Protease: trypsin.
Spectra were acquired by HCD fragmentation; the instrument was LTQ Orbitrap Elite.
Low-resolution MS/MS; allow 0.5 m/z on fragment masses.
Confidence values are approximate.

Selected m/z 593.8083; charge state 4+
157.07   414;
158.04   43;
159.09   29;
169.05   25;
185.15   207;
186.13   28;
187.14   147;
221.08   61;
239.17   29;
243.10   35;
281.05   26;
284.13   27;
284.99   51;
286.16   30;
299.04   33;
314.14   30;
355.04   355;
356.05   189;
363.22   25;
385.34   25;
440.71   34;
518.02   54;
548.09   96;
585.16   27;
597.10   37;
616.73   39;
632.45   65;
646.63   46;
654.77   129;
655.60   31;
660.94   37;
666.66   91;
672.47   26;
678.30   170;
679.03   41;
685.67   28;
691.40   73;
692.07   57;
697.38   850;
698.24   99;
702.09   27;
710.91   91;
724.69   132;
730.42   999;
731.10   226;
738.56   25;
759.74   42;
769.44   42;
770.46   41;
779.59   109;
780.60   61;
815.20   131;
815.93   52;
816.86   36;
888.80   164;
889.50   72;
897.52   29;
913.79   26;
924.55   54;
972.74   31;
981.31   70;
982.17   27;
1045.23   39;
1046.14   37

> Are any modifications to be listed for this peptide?
No, none.

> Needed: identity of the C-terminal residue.
Lysine, written K.

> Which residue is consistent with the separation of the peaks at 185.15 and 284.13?
The distance between the peaks is 98.98, which fits the residue mass of valine (V), 99.07.

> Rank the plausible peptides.
1. AIVGANAFAHESGIHQHGVLSEK - 99%

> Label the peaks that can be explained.
157.07: a2+ | 185.15: b2+ | 284.13: b3+ | 363.22: y3+ | 632.45: y6+ | 654.77: y18+++ | 678.30: y19+++ | 697.38: y20+++ | 710.91: y13++ | 730.42: y21+++ | 738.56: b15++ | 769.44: y7+ | 779.59: y14++ | 815.20: y15++ | 888.80: y16++ | 897.52: y8+ | 1045.23: y20++

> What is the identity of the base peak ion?
m/z 730.42 corresponds to y21+++, i.e. the last 21 residues (VGANAFAHESGIHQHGVLSEK), charge 3+.

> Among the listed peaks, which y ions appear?
y3, y6, y7, y8, y13, y14, y15, y16, y18, y19, y20 and y21.

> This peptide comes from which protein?
2-isopropylmalate synthase (leuA, B8I1T7, Ruminiclostridium cellulolyticum), residues 286 to 308.

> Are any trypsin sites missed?
No missed cleavages.